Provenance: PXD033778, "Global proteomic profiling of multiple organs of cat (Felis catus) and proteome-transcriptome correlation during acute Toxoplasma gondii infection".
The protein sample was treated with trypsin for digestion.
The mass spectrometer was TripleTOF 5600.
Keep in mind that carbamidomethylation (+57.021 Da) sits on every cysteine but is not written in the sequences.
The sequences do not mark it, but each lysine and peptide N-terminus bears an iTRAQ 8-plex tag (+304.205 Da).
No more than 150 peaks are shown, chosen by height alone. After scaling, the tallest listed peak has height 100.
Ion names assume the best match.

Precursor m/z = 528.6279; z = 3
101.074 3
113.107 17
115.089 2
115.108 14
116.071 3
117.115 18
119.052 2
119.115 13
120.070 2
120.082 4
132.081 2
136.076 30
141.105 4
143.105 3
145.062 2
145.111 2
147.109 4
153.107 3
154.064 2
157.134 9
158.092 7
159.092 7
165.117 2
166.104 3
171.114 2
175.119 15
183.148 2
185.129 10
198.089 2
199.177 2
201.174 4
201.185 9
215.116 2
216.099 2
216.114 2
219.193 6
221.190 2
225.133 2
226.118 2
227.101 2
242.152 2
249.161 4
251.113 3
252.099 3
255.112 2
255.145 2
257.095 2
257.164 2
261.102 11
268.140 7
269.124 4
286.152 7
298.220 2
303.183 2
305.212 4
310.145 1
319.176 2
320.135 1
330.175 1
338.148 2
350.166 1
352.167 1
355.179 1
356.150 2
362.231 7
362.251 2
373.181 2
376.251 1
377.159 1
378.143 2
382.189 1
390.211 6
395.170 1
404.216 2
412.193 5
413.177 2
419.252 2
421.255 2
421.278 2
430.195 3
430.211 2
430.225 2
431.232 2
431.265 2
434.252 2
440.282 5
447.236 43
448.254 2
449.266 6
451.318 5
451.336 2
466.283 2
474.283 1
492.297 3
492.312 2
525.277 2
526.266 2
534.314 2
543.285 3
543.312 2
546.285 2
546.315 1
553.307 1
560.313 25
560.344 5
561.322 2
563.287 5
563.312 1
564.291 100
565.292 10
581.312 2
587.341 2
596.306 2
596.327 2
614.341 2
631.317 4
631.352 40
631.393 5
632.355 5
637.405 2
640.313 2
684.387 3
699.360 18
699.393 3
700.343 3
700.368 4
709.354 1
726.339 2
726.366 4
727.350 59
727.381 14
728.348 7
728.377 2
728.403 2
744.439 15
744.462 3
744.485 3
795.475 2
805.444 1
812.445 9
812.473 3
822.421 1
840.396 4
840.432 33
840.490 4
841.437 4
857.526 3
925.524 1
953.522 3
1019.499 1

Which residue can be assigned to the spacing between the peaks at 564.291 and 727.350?
A gap of 163.059 fits tyrosine (Y), residue mass 163.063.

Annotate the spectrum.
175.119,y1
303.183,y2
390.211,y3
447.236,y4
560.313,y5
631.352,y6
744.439,y7
857.526,y8
362.231,b1
449.266,b2
564.291,b3
727.350,b4
840.432,b5
953.522,b6
158.092,y1-NH3
286.152,y2-NH3
373.181,y3-NH3
430.211,y4-NH3
215.116,y4-H2O++
543.285,y5-NH3
840.490,y8-NH3
546.285,b3-H2O
709.354,b4-H2O
822.421,b5-H2O
421.278,a2
699.360,a4
812.445,a5
925.524,a6
145.062,int GS
157.134,int IA-CO
171.114,int LG
185.129,int IA
198.089,int SQ-H2O
216.099,int SQ
242.152,int ALG
136.076,imm Y
305.212,whole tag
113.107,reporter
115.108,reporter
117.115,reporter
119.115,reporter
565.292,b3 M+1
632.355,y6 M+1
700.368,a4 M+1
728.348,b4 M+1
841.437,b5 M+1

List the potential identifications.
GSDYLIALGSQR
How sure: 0.99
Close rivals: none

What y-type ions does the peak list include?
y1, y2, y3, y4, y5, y6, y7 and y8.

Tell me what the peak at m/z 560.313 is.
mz=560.313; ion=y5; description=the last 5 residues (LGSQR), charge 1+

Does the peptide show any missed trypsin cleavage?
Zero missed sites.